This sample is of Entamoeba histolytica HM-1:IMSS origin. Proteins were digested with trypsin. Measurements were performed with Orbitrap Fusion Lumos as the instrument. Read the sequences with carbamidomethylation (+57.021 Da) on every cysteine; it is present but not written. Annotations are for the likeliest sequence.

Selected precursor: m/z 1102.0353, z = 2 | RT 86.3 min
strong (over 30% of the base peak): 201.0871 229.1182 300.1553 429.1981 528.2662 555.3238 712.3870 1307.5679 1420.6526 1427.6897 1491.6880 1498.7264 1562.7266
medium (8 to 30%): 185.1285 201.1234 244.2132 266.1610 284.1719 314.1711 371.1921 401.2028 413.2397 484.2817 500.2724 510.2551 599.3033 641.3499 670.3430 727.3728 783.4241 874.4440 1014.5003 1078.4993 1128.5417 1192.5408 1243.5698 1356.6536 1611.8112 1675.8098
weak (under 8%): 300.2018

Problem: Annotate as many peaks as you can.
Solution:
m/z 284.1719: y2 +HK
m/z 555.3238: y5 +ASI
m/z 727.3728: y7 +GD
m/z 874.4440: y8 +F
m/z 1078.4993: y10 +GM[Oxidation]
m/z 1192.5408: y11 +N
m/z 1307.5679: y12 +D
m/z 1420.6526: y13 +I
m/z 1491.6880: y14 +A
m/z 1562.7266: y15 +A
m/z 1675.8098: y16 +L
m/z 229.1182: b2 +DL
m/z 300.1553: b3 +A
m/z 429.1981: b4 +E
m/z 528.2662: b5 +V
m/z 641.3499: b6 +L
m/z 712.3870: b7 +A
m/z 783.4241: b8 +A
m/z 266.1610: y2-18
m/z 1014.5003: y10-64
m/z 1128.5417: y11-64
m/z 1243.5698: y12-64
m/z 1356.6536: y13-64
m/z 1427.6897: y14-64
m/z 1498.7264: y15-64
m/z 1611.8112: y16-64
m/z 510.2551: b5-18
m/z 201.1234: a2
m/z 401.2028: a4
m/z 500.2724: a5
m/z 185.1285: int LA
m/z 201.0871: int AE
m/z 314.1711: int LAE
m/z 371.1921: int AAID
m/z 413.2397: int LAEV

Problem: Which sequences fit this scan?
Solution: DLAEVLAAIDNGM[Oxidation]FGDASIHK
Match confidence: near certain